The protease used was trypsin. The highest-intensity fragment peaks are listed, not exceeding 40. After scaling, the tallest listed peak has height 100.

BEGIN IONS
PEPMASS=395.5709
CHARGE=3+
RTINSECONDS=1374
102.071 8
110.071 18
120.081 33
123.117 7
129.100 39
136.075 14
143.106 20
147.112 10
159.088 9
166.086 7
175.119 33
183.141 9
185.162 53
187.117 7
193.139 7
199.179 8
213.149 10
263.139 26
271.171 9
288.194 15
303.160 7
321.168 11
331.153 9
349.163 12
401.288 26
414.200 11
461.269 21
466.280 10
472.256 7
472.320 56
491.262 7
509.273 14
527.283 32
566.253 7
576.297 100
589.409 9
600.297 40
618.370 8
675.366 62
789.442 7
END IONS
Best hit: KIDQDIALIR (confidence 0.99)
Formula: C52H93N15O16 | Calculated mass: 1183.6925 Da | Mass error: -1.3 ppm | Cleavages seen: 5 of 9 | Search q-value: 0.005
Identified fragments: 175.119 -> y1; 271.171 -> y2-NH3; 401.288 -> y3; 472.256 -> y8++; 472.320 -> y4; 600.297 -> b5